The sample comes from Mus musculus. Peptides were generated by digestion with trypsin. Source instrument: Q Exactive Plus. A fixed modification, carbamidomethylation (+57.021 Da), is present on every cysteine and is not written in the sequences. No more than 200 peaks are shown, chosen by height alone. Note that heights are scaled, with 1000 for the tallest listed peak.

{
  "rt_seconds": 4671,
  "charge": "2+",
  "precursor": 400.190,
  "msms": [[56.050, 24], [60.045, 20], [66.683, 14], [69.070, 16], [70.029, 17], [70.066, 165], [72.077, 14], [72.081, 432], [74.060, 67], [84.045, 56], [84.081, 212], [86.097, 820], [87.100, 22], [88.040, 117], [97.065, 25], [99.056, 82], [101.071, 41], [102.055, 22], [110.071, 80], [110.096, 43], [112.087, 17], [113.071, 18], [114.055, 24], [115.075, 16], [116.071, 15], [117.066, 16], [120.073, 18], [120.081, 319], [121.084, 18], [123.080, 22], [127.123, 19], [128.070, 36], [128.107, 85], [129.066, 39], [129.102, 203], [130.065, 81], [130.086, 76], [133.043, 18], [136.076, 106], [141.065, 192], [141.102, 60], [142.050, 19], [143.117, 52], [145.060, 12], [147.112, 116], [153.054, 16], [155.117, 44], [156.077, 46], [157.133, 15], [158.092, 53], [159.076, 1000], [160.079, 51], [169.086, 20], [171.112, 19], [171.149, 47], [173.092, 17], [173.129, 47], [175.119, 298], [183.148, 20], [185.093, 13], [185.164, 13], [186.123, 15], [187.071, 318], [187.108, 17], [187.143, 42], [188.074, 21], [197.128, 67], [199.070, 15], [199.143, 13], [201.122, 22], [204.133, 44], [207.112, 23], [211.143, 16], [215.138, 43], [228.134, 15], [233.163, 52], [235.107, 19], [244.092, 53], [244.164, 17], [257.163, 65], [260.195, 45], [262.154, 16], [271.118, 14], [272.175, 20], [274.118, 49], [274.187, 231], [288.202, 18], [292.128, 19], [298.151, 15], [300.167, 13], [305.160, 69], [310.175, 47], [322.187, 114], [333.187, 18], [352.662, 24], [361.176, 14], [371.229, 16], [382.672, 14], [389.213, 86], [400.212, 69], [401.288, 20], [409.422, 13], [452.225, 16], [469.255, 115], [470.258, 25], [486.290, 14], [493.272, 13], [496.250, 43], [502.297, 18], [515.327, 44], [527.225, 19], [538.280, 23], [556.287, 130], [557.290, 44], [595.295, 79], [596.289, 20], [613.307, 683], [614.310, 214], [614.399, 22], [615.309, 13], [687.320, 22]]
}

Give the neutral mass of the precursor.
Computed: 798.365 Da. Method: (m/z − 1.00728) × 2.

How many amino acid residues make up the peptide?
It has 7 residues.

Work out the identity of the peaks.
175.119: y(1); 322.187: y(2); 469.255: y(3); 556.287: y(4); 613.307: y(5); 187.071: b(2); 244.092: b(3); 158.092: y(1)-NH3; 305.160: y(2)-NH3; 452.225: y(3)-NH3; 538.280: y(4)-H2O; 595.295: y(5)-H2O; 298.151: y(5)-H2O++; 88.040: a(1); 159.076: a(2); 101.071: int(AG-CO); 117.066: int(GS-CO); 129.066: int(AG); 145.060: int(GS); 207.112: int(SF-CO); 235.107: int(SF); 274.118: int(GSF-H2O); 292.128: int(GSF); 60.045: immonium S; 112.087: immonium R-NH3; 120.081: immonium F; 121.084: immonium F iso1; 160.079: a(2) iso1; 188.074: b(2) iso1; 470.258: y(3) iso1; 557.290: y(4) iso1; 614.310: y(5) iso1; 615.309: y(5) iso2

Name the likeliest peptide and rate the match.
1. DAGSFFR (confidence 0.99)

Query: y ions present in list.
y1, y2, y3, y4 and y5.